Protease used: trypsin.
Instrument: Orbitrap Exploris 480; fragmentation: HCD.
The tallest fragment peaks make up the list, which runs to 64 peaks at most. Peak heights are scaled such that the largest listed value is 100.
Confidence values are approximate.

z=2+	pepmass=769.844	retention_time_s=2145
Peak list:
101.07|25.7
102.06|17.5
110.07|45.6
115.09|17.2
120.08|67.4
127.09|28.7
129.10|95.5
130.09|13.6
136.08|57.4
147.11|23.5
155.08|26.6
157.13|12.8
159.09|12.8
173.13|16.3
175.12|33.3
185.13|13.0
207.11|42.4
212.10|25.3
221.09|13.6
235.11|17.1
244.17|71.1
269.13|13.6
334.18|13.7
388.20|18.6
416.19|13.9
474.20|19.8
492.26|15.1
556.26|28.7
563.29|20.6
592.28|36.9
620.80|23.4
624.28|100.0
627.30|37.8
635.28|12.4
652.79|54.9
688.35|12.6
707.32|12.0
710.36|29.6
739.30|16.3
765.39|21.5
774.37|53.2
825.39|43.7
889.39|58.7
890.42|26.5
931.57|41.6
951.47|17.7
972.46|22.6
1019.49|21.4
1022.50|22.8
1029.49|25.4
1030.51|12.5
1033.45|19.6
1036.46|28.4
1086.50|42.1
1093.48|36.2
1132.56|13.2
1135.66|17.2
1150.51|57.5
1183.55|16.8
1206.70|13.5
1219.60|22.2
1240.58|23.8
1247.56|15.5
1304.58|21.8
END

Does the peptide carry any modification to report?
Yes, the following: oxidation on M13.

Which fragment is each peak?
m/z 175.12: y1+ +R
m/z 556.26: y4+ +SFM[+15.9949]
m/z 627.30: y5+ +A
m/z 774.37: y6+ +F
m/z 889.39: y7+ +D
m/z 1036.46: y8+ +F
m/z 1093.48: y9+ +G
m/z 1150.51: y10+ +G
m/z 1247.56: y11+ +P
m/z 624.28: y11++
m/z 1304.58: y12+ +G
m/z 652.79: y12++
m/z 235.11: b2+ +AY
m/z 492.26: y4-CH4SO+
m/z 710.36: y6-CH4SO+
m/z 825.39: y7-CH4SO+
m/z 972.46: y8-CH4SO+
m/z 1029.49: y9-CH4SO+
m/z 1086.50: y10-CH4SO+
m/z 1183.55: y11-CH4SO+
m/z 592.28: y11-CH4SO++
m/z 1240.58: y12-CH4SO+
m/z 620.80: y12-CH4SO++
m/z 207.11: a2+
m/z 212.10: int. GPG
m/z 269.13: int. GPGG
m/z 474.20: int. PGGFD
m/z 120.08: imm F
m/z 136.08: imm Y

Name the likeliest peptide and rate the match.
AYGPGGFDFASFM[+15.9949]R
Estimated confidence: very high
Probably co-isolated: GYLAGFPVVDFKVK, 2+, precursor 770.44. Ions: y1+ 147.11, b2+ 221.09, b3+ 334.18, y8+ 931.57, y10+ 1135.66, y11+ 1206.70